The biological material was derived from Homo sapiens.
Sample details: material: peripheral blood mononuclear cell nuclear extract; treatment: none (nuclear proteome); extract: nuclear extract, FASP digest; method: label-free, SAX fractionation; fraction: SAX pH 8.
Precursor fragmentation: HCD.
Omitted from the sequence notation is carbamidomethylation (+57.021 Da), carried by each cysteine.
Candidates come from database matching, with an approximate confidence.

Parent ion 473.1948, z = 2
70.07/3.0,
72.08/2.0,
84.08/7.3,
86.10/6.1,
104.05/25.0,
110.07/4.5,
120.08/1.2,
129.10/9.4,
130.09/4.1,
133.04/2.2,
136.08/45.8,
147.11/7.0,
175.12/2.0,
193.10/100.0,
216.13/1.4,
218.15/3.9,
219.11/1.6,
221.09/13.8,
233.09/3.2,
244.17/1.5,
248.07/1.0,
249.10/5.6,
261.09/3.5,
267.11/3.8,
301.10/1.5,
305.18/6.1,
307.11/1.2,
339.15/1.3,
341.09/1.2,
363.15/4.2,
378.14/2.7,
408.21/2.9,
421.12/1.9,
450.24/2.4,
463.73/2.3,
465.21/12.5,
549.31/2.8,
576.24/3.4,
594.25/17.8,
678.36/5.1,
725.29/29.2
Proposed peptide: GYMECSAK
Estimated confidence: 99%
Competing matches: none close
PTMs: only the fixed ones | Formula: C38H60N10O14S2 | Theoretical neutral mass: 944.3732 Da | Share of listed intensity explained: 84% | Protein: Transforming protein RhoA (RHOA, P61586) | Precursor neutral mass: 944.375 Da
Marked peaks: 147.11 y1; 218.15 y2; 305.18 y3; 465.21 y4; 594.25 y5; 725.29 y6; 363.15 y6^2; 221.09 b2; 129.10 y1-H2O; 130.09 y1-NH3; 576.24 y5-H2O; 193.10 a2; 233.09 ME-CO internal; 248.07 CS internal; 261.09 ME internal; 421.12 MEC internal; 84.08 imm. K-NH3; 104.05 imm. M; 133.04 imm. C(cam); 136.08 imm. Y